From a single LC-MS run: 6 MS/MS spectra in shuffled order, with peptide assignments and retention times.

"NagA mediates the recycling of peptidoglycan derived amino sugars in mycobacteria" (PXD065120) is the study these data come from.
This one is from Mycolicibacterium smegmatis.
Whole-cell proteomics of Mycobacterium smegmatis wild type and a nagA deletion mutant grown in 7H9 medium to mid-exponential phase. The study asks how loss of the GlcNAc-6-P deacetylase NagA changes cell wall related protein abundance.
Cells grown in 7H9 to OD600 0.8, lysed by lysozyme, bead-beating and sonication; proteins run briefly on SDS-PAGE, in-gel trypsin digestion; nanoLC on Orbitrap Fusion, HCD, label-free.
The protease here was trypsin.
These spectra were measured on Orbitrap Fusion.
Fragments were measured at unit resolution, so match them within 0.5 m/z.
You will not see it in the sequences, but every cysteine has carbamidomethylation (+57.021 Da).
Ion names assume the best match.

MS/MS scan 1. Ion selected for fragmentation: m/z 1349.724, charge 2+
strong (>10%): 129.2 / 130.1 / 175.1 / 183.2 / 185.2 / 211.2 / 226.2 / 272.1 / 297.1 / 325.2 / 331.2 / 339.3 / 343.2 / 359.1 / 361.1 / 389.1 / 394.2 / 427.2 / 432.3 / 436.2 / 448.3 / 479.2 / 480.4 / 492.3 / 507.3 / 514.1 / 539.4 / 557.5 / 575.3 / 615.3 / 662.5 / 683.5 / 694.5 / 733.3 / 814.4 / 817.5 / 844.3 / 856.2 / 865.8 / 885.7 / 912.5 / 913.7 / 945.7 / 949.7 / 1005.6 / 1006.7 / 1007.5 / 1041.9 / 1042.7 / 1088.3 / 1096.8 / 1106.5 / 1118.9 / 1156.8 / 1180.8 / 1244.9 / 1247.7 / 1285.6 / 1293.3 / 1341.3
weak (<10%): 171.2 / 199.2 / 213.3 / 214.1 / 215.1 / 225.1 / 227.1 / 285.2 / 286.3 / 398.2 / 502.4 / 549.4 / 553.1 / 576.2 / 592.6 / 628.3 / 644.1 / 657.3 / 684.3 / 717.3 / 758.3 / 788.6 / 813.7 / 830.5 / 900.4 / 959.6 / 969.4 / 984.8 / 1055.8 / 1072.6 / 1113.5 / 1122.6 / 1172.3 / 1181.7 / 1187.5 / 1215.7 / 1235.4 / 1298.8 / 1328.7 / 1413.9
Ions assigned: {"175.1": "y1 +R", "361.1": "y3 +AD", "575.3": "y5 +TL", "662.5": "y6 +S", "912.5": "y8 +HL", "1096.8": "y19(2+)", "1180.8": "y21(2+) +PA", "1244.9": "y22(2+) +K", "1293.3": "y23(2+) +P", "211.2": "b2 +LP", "339.3": "b3 +K", "507.3": "b5 +PA", "830.5": "b8 +PLL", "959.6": "b9 +E", "1113.5": "b20(2+)", "813.7": "b8-NH3", "183.2": "a2"}
Match: LPKPAPLLELDVQNEEHLSTLADR
Probability: 99%
Elution time: 76.9 minutes

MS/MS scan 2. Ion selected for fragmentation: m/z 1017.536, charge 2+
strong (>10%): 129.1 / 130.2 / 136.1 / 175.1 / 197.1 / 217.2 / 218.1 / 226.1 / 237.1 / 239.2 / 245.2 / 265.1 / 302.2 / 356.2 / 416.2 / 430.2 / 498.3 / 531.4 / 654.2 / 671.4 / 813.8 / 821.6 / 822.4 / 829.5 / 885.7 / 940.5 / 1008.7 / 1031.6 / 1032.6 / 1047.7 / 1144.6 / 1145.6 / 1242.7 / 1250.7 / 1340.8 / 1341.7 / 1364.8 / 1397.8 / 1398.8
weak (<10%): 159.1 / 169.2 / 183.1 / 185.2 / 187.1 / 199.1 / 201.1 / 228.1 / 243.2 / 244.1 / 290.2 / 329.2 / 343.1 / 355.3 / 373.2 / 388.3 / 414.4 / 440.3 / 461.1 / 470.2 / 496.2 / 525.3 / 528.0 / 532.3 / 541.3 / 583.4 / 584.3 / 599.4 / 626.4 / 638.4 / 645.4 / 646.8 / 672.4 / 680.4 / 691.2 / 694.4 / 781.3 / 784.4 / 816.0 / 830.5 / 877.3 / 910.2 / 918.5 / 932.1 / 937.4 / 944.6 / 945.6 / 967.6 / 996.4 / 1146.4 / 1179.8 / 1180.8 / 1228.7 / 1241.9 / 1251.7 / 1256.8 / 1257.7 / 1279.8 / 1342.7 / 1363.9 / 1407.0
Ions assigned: {"175.1": "y1 +R", "416.2": "y3 +QL", "531.4": "y4 +D", "645.4": "y5 +N", "829.5": "y7 +AI", "944.6": "y8 +D", "1031.6": "y9 +S", "1144.6": "y10 +L", "1340.8": "y12 +PV", "1397.8": "y13 +G", "821.6": "y15(2+) +PF", "885.7": "y16(2+) +K", "265.1": "b2 +TY", "694.4": "b6", "237.1": "a2", "1008.7": "parent-H2O(2+)", "136.1": "Imm-Y", "830.5": "y7 M+1", "1145.6": "y10 M+1"}
Match: TYKPFGPVLSDAINDQLR
Probability: 99%
Elution time: 76.5 minutes

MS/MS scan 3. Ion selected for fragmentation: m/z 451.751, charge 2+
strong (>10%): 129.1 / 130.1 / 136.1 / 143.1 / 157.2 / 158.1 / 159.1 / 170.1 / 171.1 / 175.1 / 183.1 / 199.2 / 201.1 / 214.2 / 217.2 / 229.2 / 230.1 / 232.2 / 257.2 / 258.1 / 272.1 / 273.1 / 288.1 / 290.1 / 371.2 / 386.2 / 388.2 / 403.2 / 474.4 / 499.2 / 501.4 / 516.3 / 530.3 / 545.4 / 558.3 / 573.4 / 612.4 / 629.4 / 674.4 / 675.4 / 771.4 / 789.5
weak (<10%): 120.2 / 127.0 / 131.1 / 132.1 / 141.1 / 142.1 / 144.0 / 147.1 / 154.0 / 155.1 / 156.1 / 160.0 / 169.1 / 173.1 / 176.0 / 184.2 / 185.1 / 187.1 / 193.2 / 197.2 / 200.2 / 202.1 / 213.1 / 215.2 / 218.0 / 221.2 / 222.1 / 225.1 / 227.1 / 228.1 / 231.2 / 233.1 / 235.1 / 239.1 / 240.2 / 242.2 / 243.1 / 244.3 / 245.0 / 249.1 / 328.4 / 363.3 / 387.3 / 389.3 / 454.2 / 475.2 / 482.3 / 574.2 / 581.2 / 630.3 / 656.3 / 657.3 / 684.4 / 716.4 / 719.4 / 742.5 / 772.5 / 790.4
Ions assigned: {"175.1": "y1 +R", "290.1": "y2 +D", "403.2": "y3 +L", "516.3": "y4 +L", "573.4": "y5 +G", "674.4": "y6 +T", "789.5": "y7 +D", "229.2": "b2 +LD", "158.1": "y1-NH3", "272.1": "y2-H2O", "771.4": "y7-H2O", "482.3": "b5-H2O", "201.1": "a2", "386.2": "y3-NH3 or y7-H2O(2+)", "574.2": "y5 M+1", "675.4": "y6 M+1", "790.4": "y7 M+1"}
Match: LDTGLLDR
Probability: 99%
Elution time: 46.3 minutes

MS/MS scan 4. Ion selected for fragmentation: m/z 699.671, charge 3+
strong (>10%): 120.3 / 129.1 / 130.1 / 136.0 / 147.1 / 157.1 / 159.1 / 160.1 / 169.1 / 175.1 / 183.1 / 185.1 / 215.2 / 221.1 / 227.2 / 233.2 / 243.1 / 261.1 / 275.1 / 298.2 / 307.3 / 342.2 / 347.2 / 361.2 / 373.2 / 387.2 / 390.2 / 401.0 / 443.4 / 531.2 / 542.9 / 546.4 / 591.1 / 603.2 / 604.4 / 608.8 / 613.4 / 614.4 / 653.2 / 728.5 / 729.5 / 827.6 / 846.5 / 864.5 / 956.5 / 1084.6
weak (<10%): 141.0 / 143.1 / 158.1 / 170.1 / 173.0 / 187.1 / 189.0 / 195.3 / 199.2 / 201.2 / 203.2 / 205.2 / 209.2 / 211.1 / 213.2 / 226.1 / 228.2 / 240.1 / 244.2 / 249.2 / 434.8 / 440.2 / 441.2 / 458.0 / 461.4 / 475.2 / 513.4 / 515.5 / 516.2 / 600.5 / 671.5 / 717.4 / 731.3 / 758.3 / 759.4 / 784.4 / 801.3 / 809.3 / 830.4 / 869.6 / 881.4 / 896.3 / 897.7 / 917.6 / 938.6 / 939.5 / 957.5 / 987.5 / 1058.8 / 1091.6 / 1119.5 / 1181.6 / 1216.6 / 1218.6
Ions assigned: {"175.1": "y1 +R", "387.2": "y3 +IV", "613.4": "y5 +PE", "307.3": "y5(2+)", "728.5": "y6 +D", "827.6": "y7 +V", "956.5": "y8 +E", "1119.5": "y9 +Y", "1216.6": "y10 +P", "233.2": "b2 +MT", "881.4": "b8", "938.6": "y8-H2O", "215.2": "b2-H2O", "205.2": "a2", "120.3": "Imm-F", "136.0": "Imm-Y", "614.4": "y5 M+1", "729.5": "y6 M+1"}
Match: MTFGFPAEPYEVDPEIVR
Probability: 99%
Elution time: 102.7 minutes

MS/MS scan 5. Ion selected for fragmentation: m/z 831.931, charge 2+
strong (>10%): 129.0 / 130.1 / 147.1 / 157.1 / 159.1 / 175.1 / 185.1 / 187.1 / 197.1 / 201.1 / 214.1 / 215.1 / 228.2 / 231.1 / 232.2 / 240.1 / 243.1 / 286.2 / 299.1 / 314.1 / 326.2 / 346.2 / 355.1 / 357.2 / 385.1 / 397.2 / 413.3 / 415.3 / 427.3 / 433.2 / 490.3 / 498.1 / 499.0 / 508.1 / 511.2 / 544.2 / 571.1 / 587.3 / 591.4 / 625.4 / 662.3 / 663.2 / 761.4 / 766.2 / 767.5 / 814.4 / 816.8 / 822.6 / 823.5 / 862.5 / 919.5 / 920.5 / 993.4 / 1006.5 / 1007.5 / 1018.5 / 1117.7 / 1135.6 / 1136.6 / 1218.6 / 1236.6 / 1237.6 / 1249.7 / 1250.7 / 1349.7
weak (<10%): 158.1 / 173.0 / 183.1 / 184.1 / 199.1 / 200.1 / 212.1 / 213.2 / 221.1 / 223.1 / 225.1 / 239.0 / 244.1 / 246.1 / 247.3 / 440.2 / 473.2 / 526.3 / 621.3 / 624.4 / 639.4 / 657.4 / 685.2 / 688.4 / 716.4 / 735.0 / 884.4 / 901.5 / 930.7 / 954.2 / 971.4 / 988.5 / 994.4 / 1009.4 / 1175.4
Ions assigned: {"147.1": "y1 +K", "346.2": "y3 +AQ", "433.2": "y4 +S", "490.3": "y5 +G", "591.4": "y6 +T", "662.3": "y7 +A", "761.4": "y8 +V", "862.5": "y9 +T", "919.5": "y10 +G", "1006.5": "y11 +S", "1135.6": "y12 +E", "1236.6": "y13 +T", "1349.7": "y14 +L", "185.1": "b2 +IA", "314.1": "b3 +E", "427.3": "b4 +L", "657.4": "b6 +TE", "130.1": "y1-NH3", "415.3": "y4-H2O", "473.2": "y5-NH3", "901.5": "y10-H2O", "988.5": "y11-H2O", "1218.6": "y13-H2O", "639.4": "b6-H2O", "884.4": "b9-H2O", "157.1": "a2", "286.2": "a3", "716.4": "a7", "663.2": "y7 M+1", "920.5": "y10 M+1", "1007.5": "y11 M+1", "1136.6": "y12 M+1", "1237.6": "y13 M+1"}
Match: IAELTESGTVATGSAQK
Probability: 98%
Elution time: 36.2 minutes

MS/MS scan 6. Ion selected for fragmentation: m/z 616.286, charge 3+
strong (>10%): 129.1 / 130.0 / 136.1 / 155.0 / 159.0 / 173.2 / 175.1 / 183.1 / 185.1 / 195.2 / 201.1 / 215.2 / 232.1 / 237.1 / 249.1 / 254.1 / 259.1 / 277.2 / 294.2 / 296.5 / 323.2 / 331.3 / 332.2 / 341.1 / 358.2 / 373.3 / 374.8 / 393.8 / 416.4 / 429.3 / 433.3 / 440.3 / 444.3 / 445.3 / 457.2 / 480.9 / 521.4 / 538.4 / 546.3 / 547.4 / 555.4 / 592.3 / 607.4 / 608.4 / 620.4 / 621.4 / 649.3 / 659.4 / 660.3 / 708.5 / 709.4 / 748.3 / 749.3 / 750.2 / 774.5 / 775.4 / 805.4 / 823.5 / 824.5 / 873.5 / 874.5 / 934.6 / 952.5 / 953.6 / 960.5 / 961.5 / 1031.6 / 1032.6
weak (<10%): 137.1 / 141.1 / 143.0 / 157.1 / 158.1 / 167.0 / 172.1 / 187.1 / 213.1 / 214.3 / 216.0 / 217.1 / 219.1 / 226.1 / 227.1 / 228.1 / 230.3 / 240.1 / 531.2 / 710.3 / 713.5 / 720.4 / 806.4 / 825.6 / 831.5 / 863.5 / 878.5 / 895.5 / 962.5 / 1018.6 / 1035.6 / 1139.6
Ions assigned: {"175.1": "y1 +R", "232.1": "y2 +G", "331.3": "y3 +V", "444.3": "y4 +L", "607.4": "y5 +Y", "708.5": "y6 +T", "823.5": "y7 +D", "952.5": "y8 +E", "294.2": "b3 +VGH", "457.2": "b4 +Y", "620.4": "b5 +Y", "748.3": "b6 +Q", "374.8": "b6(2+)", "895.5": "b7 +M[Oxidation]", "1139.6": "b9 +ED", "878.5": "b7-NH3", "129.1": "a2", "429.3": "a4", "592.3": "a5", "720.4": "a6", "136.1": "Imm-Y", "445.3": "y4 M+1", "608.4": "y5 M+1", "709.4": "y6 M+1", "824.5": "y7 M+1", "953.6": "y8 M+1"}
Match: VGHYYQM[Oxidation]EDTYLVGR
Probability: 99%
Elution time: 41.7 minutes